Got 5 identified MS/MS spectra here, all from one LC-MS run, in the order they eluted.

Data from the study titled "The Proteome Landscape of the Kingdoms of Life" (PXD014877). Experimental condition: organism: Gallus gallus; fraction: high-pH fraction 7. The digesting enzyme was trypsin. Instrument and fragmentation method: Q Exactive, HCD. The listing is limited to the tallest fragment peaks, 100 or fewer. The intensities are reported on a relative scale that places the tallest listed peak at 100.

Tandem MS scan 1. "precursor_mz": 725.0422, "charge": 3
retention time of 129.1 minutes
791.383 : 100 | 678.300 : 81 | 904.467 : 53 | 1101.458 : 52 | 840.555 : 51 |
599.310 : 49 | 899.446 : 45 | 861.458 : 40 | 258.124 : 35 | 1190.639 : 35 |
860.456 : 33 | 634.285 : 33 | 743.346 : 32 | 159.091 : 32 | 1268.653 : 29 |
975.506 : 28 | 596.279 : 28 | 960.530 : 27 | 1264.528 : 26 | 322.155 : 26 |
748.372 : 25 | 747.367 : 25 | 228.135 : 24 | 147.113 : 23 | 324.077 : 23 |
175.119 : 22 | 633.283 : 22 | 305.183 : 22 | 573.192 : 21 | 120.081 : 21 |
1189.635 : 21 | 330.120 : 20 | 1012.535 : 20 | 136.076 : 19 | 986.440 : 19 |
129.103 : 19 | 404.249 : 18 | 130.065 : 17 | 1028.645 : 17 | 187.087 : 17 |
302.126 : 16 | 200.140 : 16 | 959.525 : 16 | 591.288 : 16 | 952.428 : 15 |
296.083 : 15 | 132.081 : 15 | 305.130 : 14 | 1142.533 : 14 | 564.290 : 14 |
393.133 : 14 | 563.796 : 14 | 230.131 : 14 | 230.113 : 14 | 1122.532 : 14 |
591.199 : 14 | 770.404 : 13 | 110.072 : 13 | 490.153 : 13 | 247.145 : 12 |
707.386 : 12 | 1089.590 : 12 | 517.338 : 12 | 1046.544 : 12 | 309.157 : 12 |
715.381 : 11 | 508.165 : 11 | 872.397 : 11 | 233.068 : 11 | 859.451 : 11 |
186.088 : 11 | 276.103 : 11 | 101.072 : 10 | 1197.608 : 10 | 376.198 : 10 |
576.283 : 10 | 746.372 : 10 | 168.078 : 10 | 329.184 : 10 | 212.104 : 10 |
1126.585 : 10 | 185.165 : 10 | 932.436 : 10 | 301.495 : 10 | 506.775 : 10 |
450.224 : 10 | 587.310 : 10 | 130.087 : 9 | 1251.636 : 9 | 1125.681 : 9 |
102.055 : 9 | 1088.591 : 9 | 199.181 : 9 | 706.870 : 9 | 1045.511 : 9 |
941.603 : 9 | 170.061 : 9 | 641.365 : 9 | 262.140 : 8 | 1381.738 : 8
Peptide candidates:
#1 LREEIEELNAAIISC[+57.0215]QQR at M+1 - very high, 99%
Modifications: carbamidomethylation on C15 | Bond coverage: 10 of 17 | Protein's organism: Gallus gallus
Matched peaks: 791.383 = y(6), 678.300 = y(5), 904.467 = y(7), 599.310 = b(10)++, 899.446 = b(7), 1268.653 = b(11), 975.506 = y(8), 175.119 = y(1), 1012.535 = b(8), 563.796 = b(9)++, 770.404 = b(6), 1046.544 = y(9), 101.072 = immonium Q, 1197.608 = b(10), 1126.585 = b(9), 506.775 = b(8)++, 450.224 = b(7)++, 1251.636 = b(11)-NH3, 102.055 = immonium E, 641.365 = b(5), 1381.738 = b(12)

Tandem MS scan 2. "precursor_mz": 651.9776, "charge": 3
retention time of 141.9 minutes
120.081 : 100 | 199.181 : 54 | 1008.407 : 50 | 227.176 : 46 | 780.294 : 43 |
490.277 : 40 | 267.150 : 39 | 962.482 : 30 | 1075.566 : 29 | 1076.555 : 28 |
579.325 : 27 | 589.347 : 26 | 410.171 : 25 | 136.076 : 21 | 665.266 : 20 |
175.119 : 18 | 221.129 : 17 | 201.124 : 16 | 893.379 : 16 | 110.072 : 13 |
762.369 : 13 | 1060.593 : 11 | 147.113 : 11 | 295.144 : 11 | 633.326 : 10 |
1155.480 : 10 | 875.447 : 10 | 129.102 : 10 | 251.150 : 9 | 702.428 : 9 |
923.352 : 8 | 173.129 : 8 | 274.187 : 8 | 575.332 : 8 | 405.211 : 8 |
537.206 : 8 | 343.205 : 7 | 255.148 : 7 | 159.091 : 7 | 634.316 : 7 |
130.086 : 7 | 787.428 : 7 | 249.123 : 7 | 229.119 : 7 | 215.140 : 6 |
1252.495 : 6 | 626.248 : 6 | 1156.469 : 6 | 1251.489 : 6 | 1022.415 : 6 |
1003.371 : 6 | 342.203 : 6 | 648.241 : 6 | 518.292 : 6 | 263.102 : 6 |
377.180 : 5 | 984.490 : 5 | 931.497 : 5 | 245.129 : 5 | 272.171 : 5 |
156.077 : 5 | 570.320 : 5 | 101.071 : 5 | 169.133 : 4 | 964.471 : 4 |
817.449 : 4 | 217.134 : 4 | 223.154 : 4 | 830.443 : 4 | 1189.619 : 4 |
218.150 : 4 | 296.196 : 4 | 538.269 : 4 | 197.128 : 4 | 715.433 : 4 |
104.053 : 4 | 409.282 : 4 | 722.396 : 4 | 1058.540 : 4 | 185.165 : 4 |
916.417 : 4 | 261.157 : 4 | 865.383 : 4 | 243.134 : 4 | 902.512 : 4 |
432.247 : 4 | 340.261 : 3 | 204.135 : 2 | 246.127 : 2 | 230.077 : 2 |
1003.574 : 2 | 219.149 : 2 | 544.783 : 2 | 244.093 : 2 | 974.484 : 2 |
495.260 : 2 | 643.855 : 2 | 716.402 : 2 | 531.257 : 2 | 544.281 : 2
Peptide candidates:
#1 TFDGHSDYVNDLVFAPR at M+1 - very high, 99%
Modifications: none | Bond coverage: 10 of 16 | Protein's organism: Gallus gallus
Matched peaks: 120.081 = immonium F, 490.277 = y(4), 589.347 = y(5), 136.076 = immonium Y, 175.119 = y(1), 221.129 = a(2), 110.072 = immonium H, 702.428 = y(6), 923.352 = b(8), 343.205 = y(3), 255.148 = y(2)-NH3, 249.123 = b(2), 1252.495 = b(11) isotope, 626.248 = b(11)++, 1251.489 = b(11), 1022.415 = b(9), 377.180 = int YVN, 931.497 = y(8), 272.171 = y(2), 817.449 = y(7)

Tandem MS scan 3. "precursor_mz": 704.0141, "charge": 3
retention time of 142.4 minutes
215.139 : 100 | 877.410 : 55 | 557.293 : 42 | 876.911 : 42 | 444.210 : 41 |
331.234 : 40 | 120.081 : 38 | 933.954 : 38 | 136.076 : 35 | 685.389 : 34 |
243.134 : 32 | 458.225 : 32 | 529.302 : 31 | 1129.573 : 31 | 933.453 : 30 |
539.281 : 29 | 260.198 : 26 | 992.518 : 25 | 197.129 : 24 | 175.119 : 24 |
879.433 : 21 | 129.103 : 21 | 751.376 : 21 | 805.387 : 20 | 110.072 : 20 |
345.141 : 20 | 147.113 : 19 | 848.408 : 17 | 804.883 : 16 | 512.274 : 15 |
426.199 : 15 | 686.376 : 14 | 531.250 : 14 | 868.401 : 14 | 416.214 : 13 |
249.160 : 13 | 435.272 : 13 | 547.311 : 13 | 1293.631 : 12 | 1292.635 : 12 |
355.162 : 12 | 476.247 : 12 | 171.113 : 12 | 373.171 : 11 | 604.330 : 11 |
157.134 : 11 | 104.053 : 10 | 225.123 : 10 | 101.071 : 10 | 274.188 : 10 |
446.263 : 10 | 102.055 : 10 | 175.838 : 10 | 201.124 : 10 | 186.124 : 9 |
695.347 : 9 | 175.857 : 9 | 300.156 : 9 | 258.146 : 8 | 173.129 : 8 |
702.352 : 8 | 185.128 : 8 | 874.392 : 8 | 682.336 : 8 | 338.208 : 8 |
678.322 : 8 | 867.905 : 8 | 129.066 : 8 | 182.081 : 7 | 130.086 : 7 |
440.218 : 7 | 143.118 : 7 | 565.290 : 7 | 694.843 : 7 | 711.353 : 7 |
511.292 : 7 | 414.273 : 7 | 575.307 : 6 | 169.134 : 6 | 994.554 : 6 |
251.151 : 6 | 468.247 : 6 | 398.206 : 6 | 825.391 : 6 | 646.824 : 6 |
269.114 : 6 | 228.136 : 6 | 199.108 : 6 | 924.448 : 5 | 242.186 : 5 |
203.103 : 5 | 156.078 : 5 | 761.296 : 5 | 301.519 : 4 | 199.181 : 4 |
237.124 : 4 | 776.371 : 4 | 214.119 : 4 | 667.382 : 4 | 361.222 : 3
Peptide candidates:
#1 EILGSGMQYHLQSNDFLR at M+2 - very high, 99%
Modifications: none | Bond coverage: 12 of 17
Matched peaks: 215.139 = a(2), 877.410 = y(15)++ isotope, 557.293 = b(6), 876.911 = y(15)++, 120.081 = immonium F, 933.954 = y(16)++ isotope, 136.076 = immonium Y, 243.134 = b(2), 529.302 = a(6), 1129.573 = y(9), 933.453 = y(16)++, 539.281 = b(6)-H2O, 992.518 = y(8), 175.119 = y(1), 879.433 = y(7), 751.376 = y(6), 805.387 = y(13)++ isotope, 110.072 = immonium H, 848.408 = y(14)++, 804.883 = y(13)++, 868.401 = y(15)-NH3++, 435.272 = y(3), 1293.631 = y(10) isotope, 1292.635 = y(10), 171.113 = int LG, 104.053 = immonium M, 225.123 = b(2)-H2O, 101.071 = immonium Q, 102.055 = a(1), 258.146 = int LGS, 338.208 = b(3)-H2O, 867.905 = y(15)-H2O++, 440.218 = y(7)++, 143.118 = int LG-CO, 565.290 = y(9)++, 251.151 = int HL, 646.824 = y(10)++, 924.448 = y(16)-H2O++, 776.371 = y(12)++

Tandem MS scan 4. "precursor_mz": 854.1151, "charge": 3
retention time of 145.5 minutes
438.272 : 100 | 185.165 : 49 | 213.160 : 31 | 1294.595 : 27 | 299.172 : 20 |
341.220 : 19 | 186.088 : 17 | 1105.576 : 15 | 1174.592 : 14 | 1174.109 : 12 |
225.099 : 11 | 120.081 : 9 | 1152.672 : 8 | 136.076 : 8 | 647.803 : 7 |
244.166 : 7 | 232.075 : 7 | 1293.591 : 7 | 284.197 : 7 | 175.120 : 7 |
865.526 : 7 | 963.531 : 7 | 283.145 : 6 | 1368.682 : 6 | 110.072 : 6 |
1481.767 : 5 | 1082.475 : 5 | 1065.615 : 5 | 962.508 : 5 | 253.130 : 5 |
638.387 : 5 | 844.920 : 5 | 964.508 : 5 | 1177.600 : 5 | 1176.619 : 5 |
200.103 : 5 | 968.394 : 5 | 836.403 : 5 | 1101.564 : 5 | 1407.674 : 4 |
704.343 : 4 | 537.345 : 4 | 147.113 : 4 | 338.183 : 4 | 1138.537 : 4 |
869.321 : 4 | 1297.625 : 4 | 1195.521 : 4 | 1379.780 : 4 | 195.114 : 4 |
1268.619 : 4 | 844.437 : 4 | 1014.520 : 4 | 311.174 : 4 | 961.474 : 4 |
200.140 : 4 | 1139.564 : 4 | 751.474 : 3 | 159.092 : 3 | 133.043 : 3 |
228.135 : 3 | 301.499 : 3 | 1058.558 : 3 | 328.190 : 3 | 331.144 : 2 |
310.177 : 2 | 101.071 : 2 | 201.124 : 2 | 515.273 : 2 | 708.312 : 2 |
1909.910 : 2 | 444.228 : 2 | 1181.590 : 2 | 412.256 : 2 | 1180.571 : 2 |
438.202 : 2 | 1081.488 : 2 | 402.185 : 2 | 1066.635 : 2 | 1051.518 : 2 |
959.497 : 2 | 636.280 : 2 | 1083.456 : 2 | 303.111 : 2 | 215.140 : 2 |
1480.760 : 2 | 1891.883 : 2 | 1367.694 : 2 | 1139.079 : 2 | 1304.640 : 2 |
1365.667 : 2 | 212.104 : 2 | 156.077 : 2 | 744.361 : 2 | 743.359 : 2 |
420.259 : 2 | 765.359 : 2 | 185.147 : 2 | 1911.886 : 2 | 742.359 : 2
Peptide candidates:
#1 LVAC[+57.0215]AQN[+0.9840]GHEVNLSSLNLTVPPPK at M+1 - high, 85%
#2 something unlisted - very low, 15%
Modifications: carbamidomethylation on C4 and deamidation on N7 | Bond coverage: 17 of 23 | Protein's organism: Gallus gallus
Matched peaks: 438.272 = y(4), 185.165 = a(2), 213.160 = b(2), 1294.595 = b(12), 341.220 = y(3), 1174.109 = y(22)++, 1152.672 = y(11), 647.803 = b(12)++, 244.166 = y(2), 232.075 = int AC[+57.0215], 284.197 = b(3), 865.526 = y(8), 110.072 = immonium H, 1065.615 = y(10), 638.387 = y(6), 200.103 = int AQ, 1101.564 = b(21)-NH3++, 1407.674 = b(13), 704.343 = b(13)++, 537.345 = y(5), 147.113 = y(1), 1379.780 = y(13), 195.114 = int PP, 1014.520 = y(19)-NH3++, 961.474 = b(18)++, 200.140 = int NL-CO, 751.474 = y(7), 133.043 = immonium C(cam), 228.135 = int NL, 1058.558 = y(20)++, 331.144 = int VAC[+57.0215], 101.071 = immonium Q, 201.124 = int LS, 515.273 = b(5), 444.228 = b(4), 1081.488 = b(10), 402.185 = int VAC[+57.0215]A, 303.111 = int AC[+57.0215]A, 215.140 = int LT, 420.259 = y(4)-H2O

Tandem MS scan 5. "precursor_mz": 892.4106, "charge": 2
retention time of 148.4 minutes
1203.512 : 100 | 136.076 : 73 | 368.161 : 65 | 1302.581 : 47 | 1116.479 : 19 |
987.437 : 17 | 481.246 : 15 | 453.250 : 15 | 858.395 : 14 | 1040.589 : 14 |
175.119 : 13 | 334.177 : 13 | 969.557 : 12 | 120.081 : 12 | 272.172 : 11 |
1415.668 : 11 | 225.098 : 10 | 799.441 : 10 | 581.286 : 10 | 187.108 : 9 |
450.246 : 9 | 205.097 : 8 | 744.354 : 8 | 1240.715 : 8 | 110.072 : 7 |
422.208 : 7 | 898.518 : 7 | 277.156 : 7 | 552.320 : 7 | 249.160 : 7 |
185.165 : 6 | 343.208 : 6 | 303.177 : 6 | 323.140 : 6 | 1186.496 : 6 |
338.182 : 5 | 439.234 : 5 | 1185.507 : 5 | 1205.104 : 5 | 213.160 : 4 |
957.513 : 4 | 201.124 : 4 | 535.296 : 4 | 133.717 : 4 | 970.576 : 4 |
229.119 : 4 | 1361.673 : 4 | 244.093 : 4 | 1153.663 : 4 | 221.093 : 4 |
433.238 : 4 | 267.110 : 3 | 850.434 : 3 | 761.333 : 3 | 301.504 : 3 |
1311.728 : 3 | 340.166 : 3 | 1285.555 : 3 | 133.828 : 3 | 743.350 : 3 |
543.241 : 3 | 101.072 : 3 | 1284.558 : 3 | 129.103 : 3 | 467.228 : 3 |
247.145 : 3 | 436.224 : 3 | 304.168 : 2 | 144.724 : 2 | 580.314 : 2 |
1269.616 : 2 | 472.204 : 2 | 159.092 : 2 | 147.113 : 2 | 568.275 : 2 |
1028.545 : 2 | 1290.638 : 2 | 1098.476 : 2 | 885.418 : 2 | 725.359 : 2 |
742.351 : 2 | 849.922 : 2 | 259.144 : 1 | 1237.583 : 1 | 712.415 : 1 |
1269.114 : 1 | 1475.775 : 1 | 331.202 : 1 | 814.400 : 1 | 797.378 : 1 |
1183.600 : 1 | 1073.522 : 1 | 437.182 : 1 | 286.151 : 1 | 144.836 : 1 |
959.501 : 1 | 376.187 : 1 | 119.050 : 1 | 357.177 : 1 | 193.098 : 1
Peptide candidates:
#1 FGYLVSEENYMFQR at M+1 - very high, 99%
Modifications: none | Bond coverage: 12 of 13 | Protein's organism: Gallus gallus
Matched peaks: 1203.512 = y(9), 136.076 = immonium Y, 368.161 = b(3), 1302.581 = y(10), 1116.479 = y(8), 987.437 = y(7), 481.246 = b(4), 453.250 = a(4), 858.395 = y(6), 175.119 = y(1), 334.177 = int GYL, 120.081 = immonium F, 1415.668 = y(11), 581.286 = y(4), 187.108 = int VS, 450.246 = y(3), 205.097 = b(2), 744.354 = y(5), 277.156 = int YL, 552.320 = a(5), 249.160 = int YL-CO, 185.165 = int LV-CO, 303.177 = y(2), 1186.496 = y(9)-NH3, 1185.507 = b(10)-NH3, 213.160 = int LV, 244.093 = int EN, 221.093 = int GY, 340.166 = a(3), 1285.555 = y(10)-NH3, 101.072 = immonium Q, 580.314 = b(5), 1098.476 = y(8)-H2O, 286.151 = y(2)-NH3, 193.098 = int GY-CO